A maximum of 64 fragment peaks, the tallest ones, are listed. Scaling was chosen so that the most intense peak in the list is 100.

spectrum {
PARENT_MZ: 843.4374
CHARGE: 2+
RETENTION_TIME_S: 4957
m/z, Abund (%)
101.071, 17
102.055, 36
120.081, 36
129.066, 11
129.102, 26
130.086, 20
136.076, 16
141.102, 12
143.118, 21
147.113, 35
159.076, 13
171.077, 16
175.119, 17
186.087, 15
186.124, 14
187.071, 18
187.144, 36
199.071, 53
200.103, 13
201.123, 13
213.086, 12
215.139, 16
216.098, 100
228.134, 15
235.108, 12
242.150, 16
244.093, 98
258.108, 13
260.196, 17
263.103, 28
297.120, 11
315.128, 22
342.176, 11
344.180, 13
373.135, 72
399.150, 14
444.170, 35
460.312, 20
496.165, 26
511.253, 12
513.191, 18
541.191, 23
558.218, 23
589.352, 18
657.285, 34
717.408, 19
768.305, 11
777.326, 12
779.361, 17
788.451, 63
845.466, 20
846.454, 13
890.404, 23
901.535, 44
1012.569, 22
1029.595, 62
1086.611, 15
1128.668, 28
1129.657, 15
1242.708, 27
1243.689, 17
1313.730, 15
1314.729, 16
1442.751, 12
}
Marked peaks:
147.113 y1
260.196 y2
460.312 y4
589.352 y5
717.408 y6
788.451 y7
901.535 y8
1029.595 y9
1128.668 y10
1242.708 y11
1313.730 y12
244.093 b2
373.135 b3
444.170 b4
558.218 b5
657.285 b6
129.102 y1-H2O
130.086 y1-NH3
1012.569 y9-NH3
541.191 b5-NH3
768.305 b7-NH3
216.098 a2
186.087 int. AN
200.103 int. AQ
201.123 int. SL
228.134 int. VQ
242.150 int. QI
258.108 int. QE
297.120 int. EAN-H2O
315.128 int. EAN
342.176 int. NVQ
101.071 imm(Q)
102.055 imm(E)
1314.729 y12 isotope
Candidates:
1) (+57.02)-GEEANVQIAQESLLK, toss-up
2) GE(+57.02)EANVQIAQESLLK, long shot
Positional isomers that this scan does not fully resolve.
Precursor neutral mass: 1684.860 Da

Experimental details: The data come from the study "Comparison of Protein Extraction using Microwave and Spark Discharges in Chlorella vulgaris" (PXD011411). Organism: Chlorella vulgaris. The sample: material: whole cells; treatment: spark discharge; extract: pellet; time: directly processed. The protein sample was treated with trypsin for digestion. MS2 spectra: HCD, acquired on Q Exactive.